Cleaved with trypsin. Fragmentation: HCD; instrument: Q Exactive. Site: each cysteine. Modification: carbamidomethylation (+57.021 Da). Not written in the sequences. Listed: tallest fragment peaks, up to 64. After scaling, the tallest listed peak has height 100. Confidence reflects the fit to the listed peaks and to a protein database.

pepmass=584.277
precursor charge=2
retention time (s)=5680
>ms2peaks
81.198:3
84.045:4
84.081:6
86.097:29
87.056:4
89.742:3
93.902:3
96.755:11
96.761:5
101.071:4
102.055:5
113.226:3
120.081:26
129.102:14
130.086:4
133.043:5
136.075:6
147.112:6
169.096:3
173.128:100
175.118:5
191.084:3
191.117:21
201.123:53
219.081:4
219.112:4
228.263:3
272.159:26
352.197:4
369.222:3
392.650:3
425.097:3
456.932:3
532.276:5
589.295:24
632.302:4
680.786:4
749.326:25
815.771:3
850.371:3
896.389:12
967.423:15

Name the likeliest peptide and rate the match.
SIAFCGPSGSGK - 0.99

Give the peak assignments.
84.081 -> immonium K-NH3; 86.097 -> immonium L/I; 120.081 -> immonium F; 129.102 -> y1-H2O; 130.086 -> y1-NH3; 133.043 -> immonium C(cam); 147.112 -> y1; 173.128 -> a2; 191.117 -> internal AF-CO; 201.123 -> b2; 219.112 -> internal AF; 272.159 -> b3; 532.276 -> y6; 589.295 -> y7; 749.326 -> y8; 896.389 -> y9; 967.423 -> y10

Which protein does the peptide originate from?
guanylate kinase (TRIADDRAFT_50000, B3RRU9, Trichoplax adhaerens), residues 5 to 16.

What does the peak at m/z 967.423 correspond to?
Identity of m/z 967.423: y10 - the last 10 residues (AFCGPSGSGK), charge 1+.